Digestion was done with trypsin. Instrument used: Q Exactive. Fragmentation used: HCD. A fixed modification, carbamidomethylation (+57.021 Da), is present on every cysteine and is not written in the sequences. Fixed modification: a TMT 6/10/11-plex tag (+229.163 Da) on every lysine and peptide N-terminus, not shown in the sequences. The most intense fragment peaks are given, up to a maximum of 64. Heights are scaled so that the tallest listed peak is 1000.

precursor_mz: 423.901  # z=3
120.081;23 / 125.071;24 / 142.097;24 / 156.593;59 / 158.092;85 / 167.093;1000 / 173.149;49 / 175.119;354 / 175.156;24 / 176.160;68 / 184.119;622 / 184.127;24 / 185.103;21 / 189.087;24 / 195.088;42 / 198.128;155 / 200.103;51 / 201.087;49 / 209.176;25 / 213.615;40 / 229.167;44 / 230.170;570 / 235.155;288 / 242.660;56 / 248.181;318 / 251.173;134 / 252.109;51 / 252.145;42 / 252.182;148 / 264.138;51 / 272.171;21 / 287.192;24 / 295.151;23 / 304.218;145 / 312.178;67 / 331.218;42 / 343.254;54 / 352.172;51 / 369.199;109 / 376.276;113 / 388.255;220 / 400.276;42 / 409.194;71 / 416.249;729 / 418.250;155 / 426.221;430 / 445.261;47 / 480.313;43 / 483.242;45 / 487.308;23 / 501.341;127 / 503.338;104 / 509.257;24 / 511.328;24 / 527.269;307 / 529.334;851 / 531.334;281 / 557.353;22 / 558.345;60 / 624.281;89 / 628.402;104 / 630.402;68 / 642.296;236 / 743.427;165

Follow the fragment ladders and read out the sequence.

Precursor: m/z 423.901; charge: 3+; neutral mass: 1268.681 Da.

In the y series, reading runs from the C-terminus and begins at water plus a proton (19.018):
y1 175.119: +156.101 = R
y2 312.178: +137.059 = H
y3 369.199: +57.021 = G
y4 426.221: +57.022 = G
y5 527.269: +101.048 = T
y6 642.296: +115.027 = D
Last y ion to whole peptide (MH+): 627.39 = unidentified residues

b series (read from the N-terminus; start 1.007, a proton):
b1 416.249: +415.242 = W with the terminal +229.16
b2 529.334: +113.085 = L/I
b3 628.402: +99.068 = V
b4 743.427: +115.025 = D

For the matched peptide, WLVDTGGHR, the calculated mass is 1268.683 Da. Note that the steps do not separate L from I.

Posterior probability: 0.99
Peak identities: {"167.09": "int(GH-CO)", "529.33": "b2", "416.25": "b1", "230.17": "cleaved tag", "426.22": "y4", "175.12": "y1", "527.27": "y5", "642.30": "y6", "388.26": "a1", "743.43": "b4", "501.34": "a2", "369.20": "y3", "628.40": "b3", "624.28": "y6-H2O", "158.09": "y1-NH3", "409.19": "y4-NH3", "312.18": "y2", "156.59": "y2(2+)", "264.14": "y5(2+)", "252.11": "int(GGH)", "352.17": "y3-NH3", "195.09": "int(GH)", "213.62": "y4(2+)", "509.26": "y5-H2O", "511.33": "b2-H2O", "295.15": "y2-NH3", "185.10": "y3(2+)"}